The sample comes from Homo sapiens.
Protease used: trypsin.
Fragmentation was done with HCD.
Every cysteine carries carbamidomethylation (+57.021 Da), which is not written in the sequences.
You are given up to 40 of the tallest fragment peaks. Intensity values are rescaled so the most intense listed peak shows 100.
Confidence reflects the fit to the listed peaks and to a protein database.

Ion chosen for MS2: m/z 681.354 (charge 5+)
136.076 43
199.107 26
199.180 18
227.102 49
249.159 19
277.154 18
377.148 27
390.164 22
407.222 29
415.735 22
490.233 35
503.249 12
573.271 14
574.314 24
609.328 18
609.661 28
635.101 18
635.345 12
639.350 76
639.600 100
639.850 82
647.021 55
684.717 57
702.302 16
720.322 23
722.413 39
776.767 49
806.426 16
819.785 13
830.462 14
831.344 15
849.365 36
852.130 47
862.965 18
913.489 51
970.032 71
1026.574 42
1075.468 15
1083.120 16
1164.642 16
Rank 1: TM[Oxidation]QITEEPEYLILTLLRFSYDQKYHVR
Match confidence: very strong
Competing matches: none in contention
Modifications: oxidation on M2; Formula: C155H240N38O46S; Bond coverage: 14 of 26; Protein: Ubiquitin carboxyl-terminal hydrolase 38 (USP38, Q8NB14); Protein positions: 751-777; Taxon: Homo sapiens; Measured neutral mass: 3401.734 Da
Labelled peaks:
136.076 43 immonium Y
199.107 26 internal EP-CO
199.180 18 ?
227.102 49 internal EP
249.159 19 internal YL-CO
277.154 18 internal YL
377.148 27 b3
390.164 22 internal PEY
407.222 29 y6-NH3^2+
415.735 22 y6^2+
490.233 35 b4
503.249 12 internal PEYL
573.271 14 b5-H2O
574.314 24 y4
609.328 18 y14^3+
609.661 28 y14^3+ isotope
635.101 18 ?
635.345 12 ?
639.350 76 ?
639.600 100 ?
639.850 82 ?
647.021 55 y15^3+
684.717 57 y16^3+
702.302 16 ?
720.322 23 b6
722.413 39 y17^3+
776.767 49 y18^3+
806.426 16 y12^2+
819.785 13 y19^3+
830.462 14 y6
831.344 15 ?
849.365 36 b7
852.130 47 y20^3+
862.965 18 y13^2+
913.489 51 y14^2+
970.032 71 y15^2+
1026.574 42 y16^2+
1075.468 15 b9
1083.120 16 y17^2+
1164.642 16 y18^2+